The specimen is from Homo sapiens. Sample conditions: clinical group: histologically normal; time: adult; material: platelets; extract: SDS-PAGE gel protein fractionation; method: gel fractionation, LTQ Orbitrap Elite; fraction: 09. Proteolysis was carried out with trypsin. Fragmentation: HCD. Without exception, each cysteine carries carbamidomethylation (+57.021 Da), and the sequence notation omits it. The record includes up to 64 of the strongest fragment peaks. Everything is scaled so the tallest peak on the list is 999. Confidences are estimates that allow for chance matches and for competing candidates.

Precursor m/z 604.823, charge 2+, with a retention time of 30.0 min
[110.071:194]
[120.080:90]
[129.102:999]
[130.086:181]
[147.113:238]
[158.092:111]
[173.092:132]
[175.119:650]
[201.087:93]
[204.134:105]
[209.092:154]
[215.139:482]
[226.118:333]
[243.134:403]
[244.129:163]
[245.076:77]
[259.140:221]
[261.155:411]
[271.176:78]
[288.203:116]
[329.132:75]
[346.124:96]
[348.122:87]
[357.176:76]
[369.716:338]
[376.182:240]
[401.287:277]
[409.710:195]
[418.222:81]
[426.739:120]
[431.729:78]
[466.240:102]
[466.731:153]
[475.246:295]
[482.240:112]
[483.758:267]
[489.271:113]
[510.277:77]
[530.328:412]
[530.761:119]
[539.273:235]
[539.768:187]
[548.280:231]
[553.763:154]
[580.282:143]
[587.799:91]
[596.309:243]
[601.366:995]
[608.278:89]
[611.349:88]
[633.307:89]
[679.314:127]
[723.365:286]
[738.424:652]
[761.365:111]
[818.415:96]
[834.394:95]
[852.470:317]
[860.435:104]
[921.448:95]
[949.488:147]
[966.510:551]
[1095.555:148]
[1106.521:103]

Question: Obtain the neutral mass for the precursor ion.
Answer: By the relation M = (m/z − 1.00728) × 2, M is 1207.631 Da.

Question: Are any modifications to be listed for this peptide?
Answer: Reportable modification: yes; deamidation on Q7.

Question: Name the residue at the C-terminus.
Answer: That is arginine (R).

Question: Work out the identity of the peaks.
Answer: y1 +R at 175.119, y2 +L at 288.203, y3 +L at 401.287, y4 +Q[Deamidated] at 530.328, y5 +A at 601.366, y6 +H at 738.424, y6++ at 369.716, y7 +N at 852.470, y7++ at 426.739, y8 +N at 966.510, y8++ at 483.758, y9 +E at 1095.555, y9++ at 548.280, b2 +LE at 243.134, b3 +N at 357.176, b5 +NH at 608.278, b6 +A at 679.314, b8 +Q[Deamidated]L at 921.448, y1-NH3 at 158.092, y2-NH3 at 271.176, y7-NH3++ at 418.222, y8-NH3 at 949.488, y8-NH3++ at 475.246, y9-H2O++ at 539.273, y9-NH3++ at 539.768, a2 at 215.139, a5 at 580.282, precursor-NH3++ at 596.309, int(AQ[Deamidated]-CO) at 173.092, int(AQ[Deamidated]) at 201.087, imm(H) at 110.071

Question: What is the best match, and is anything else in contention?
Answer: LENNHAQ[Deamidated]LLR
Match confidence: 99%
Close rivals: nothing close

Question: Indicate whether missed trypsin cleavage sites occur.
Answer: No missed cleavages.

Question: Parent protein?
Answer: Caveolae-associated protein 2 (CAVIN2, O95810), residues 142 to 151.

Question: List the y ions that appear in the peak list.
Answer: y1, y2, y3, y4, y5, y6, y7, y8 and y9.

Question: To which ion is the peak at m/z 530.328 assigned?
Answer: The signal at m/z 530.328 corresponds to y4, namely the last 4 residues (QLLR), charge 1+.